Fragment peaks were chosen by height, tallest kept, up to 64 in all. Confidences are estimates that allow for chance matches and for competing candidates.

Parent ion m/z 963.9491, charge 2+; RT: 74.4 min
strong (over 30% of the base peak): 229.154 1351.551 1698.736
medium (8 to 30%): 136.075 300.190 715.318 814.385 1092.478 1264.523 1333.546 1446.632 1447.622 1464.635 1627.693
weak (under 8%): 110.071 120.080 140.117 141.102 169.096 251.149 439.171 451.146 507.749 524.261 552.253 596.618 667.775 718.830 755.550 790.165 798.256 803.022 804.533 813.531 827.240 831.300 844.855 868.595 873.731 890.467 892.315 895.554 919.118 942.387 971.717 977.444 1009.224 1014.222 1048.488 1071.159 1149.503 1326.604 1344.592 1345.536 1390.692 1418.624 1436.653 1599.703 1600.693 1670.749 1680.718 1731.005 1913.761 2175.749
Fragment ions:
229.154: y2
300.190: y3
439.171: b3
552.253: b4
715.318: b5
814.385: b6
977.444: b7
1092.478: b8
1149.503: b9
1264.523: b10
1351.551: b11
1464.635: b12
1627.693: b13
1698.736: b14
1333.546: b11-18
1446.632: b12-18
1680.718: b14-18
524.261: a4
1599.703: a13
1670.749: a14
141.102: AP-28 internal
169.096: AP internal
251.149: HL internal
451.146: YDGD internal
110.071: Imm-H
136.075: Imm-Y
1600.693: a13 iso1
ID: WDHLYVYDGDSIYAPL
Match confidence: 99%
Next best: none in contention
Modifications: none
Molecular formula: C92H123N19O27
Theoretical neutral mass: 1925.8836 Da
Share of listed intensity explained: 84%
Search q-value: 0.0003
Source protein: Attractin (ATRN, A0AAA9TUV1)
Protein positions: 325-340

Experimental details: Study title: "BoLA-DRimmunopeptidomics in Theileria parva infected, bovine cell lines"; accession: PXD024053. Taxonomy: Bos taurus. Protease treatment was omitted before the peptides were measured.